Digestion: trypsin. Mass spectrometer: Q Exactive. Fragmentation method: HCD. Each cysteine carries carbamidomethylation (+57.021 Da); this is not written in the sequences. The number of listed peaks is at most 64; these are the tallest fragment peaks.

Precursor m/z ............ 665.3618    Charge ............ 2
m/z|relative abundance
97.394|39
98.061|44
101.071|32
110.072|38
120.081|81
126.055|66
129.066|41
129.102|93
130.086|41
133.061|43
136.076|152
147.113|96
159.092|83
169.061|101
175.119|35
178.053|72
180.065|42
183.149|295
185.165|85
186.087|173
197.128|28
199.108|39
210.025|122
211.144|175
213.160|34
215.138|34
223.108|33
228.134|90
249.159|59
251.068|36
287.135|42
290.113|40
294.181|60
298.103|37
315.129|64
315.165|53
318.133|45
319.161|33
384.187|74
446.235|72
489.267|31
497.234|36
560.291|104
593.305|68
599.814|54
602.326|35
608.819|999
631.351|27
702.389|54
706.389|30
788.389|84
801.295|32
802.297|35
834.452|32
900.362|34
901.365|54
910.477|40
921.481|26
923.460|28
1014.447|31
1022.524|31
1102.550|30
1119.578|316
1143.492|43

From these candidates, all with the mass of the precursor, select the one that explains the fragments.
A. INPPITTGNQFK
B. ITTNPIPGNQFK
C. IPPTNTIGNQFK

Best fit: C

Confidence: 0.99
Annotated peaks:
- y11^2, 608.819
- y10, 1119.578
- a2, 183.149
- b2, 211.144
- y10^2, 560.291
- y1, 147.113
- y1-H2O, 129.102
- immonium F, 120.081
- y5, 593.305
- y2, 294.181
- y11-H2O^2, 599.814
- y1-NH3, 130.086
- internal-PT, 199.108
- internal-TI, 215.138
- immonium Q, 101.071
- y9, 1022.524
- y6, 706.389
- y10-NH3, 1102.550
- internal-TI-H2O, 197.128
- y8, 921.481